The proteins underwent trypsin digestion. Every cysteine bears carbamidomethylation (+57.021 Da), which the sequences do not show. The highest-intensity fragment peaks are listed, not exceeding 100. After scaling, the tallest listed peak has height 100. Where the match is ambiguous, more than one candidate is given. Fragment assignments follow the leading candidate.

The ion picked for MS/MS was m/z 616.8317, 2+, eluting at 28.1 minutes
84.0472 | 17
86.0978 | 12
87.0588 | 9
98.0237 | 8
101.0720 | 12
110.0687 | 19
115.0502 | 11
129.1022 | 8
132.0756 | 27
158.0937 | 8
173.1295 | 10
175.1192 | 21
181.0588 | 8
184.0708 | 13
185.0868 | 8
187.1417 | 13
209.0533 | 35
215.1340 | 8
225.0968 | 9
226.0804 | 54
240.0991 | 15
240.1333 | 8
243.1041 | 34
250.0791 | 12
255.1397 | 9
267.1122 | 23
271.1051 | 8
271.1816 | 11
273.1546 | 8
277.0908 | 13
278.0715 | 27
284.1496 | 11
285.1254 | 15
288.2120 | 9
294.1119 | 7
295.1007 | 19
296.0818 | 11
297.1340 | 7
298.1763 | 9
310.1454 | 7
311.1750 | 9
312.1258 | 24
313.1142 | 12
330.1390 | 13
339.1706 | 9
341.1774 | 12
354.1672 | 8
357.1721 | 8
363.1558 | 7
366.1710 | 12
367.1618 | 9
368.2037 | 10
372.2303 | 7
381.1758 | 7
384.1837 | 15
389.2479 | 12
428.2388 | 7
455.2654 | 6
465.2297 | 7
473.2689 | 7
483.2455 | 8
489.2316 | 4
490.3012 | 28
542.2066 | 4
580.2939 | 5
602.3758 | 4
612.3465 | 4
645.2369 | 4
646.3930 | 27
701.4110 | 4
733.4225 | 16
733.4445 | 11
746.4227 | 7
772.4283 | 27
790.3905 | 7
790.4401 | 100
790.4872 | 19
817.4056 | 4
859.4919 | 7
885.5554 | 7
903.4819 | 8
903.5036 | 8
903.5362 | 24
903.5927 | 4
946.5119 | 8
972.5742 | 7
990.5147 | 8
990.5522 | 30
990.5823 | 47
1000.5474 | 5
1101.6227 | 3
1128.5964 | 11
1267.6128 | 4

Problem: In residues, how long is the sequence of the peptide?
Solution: A total of 12 residues.

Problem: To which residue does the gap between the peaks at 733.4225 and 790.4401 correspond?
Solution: The two peaks differ by 57.0176; this matches glycine (G), residue mass 57.0215.

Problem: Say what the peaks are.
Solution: 175.1192 y1 +R; 389.2479 y3 +TL; 490.3012 y4 +T; 646.3930 y6 +GV; 733.4225 y7 +S; 790.4401 y8 +G; 903.5362 y9 +L; 990.5522 y10 +S; 243.1041 b2 +NQ; 330.1390 b3 +S; 158.0937 y1-17; 271.1816 y2-17; 372.2303 y3-17; 473.2689 y4-17; 772.4283 y8-18; 225.0968 b2-18; 226.0804 b2-17; 312.1258 b3-18; 313.1142 b3-17; 86.0978 Imm-L/I; 101.0720 Imm-Q

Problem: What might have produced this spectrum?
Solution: NQSLGSGVTTLR
Estimated confidence: 0.99

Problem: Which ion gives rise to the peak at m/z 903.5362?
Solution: The m/z 903.5362 peak is y9, meaning the last 9 residues (LGSGVTTLR), charge 1+.

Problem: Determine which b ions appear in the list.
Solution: b2 and b3.

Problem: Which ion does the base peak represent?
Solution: At m/z 790.4401 the ion is y8, which denotes the last 8 residues (GSGVTTLR), charge 1+.